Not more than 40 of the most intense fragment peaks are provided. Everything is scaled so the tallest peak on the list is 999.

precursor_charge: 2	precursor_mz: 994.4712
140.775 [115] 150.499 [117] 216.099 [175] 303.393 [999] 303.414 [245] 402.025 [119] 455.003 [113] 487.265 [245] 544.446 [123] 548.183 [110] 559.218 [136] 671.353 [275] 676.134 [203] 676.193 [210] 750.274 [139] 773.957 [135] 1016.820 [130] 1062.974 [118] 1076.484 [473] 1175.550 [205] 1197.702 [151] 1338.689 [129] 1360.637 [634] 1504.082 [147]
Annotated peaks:
mz,ion
1360.64,y14+
1076.48,y11+
671.35,y7+
487.27,y5+
1175.55,y12+
216.10,b2+
Proposed sequence: SQGQQVGQVTSGC[Carbamidomethyl]PSPSAGR (probable)
Molecular formula: C78H130N28O31S
Calculated mass: 1986.9178 Da
Precursor error: +5.1 ppm
Matched intensity: 37%
Cleavages seen: 6 of 19
From protein: Aminomethyltransferase (Gcst, Q5BII9)
Residues: 343-362
Organism: Drosophila melanogaster
Observed mass: 1986.928 Da
Termini: one end was not made by the enzyme

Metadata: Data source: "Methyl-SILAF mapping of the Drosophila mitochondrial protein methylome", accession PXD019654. The sample originates from Drosophila melanogaster. Digestion of the proteins employed trypsin. Fragmentation | HCD.